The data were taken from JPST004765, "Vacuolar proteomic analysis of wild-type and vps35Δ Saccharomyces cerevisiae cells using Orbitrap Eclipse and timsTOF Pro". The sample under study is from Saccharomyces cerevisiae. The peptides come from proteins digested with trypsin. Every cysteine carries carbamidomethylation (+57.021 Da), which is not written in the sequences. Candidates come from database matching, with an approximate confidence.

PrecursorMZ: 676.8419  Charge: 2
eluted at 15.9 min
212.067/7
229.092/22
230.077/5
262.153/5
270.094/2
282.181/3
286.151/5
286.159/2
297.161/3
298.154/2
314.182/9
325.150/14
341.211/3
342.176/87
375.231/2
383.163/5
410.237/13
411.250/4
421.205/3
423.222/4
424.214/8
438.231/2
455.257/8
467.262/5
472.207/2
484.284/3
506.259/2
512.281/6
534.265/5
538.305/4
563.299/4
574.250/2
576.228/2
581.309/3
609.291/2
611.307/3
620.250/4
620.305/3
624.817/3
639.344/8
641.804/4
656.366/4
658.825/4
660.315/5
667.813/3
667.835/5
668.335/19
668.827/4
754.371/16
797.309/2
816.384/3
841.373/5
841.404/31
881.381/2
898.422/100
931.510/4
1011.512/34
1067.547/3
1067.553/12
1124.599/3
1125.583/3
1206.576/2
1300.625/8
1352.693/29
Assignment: NNLLGSDTYLSR, probability 0.99
Modifications: none
Formula: C57H93N17O21
Precursor mass error: -2.9 ppm
Share of listed intensity explained: 68%
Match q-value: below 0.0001
Residues whose order the peaks leave open: S11-R12
What each peak is: 262.153 = y2 | 375.231 = y3 | 538.305 = y4 | 639.344 = y5 | 754.371 = y6 | 841.404 = y7 | 421.205 = y7²⁺ | 898.422 = y8 | 1011.512 = y9 | 506.259 = y9²⁺ | 1124.599 = y10 | 229.092 = b2 | 342.176 = b3 | 455.257 = b4 | 512.281 = b5 | 611.307 = y11-NH3²⁺ | 212.067 = b2-NH3 | 325.150 = b3-NH3 | 438.231 = b4-NH3 | 581.309 = b6-H2O | 314.182 = a3 | 484.284 = a5 | 667.835 = prec-H2O²⁺ | 668.335 = prec-NH3²⁺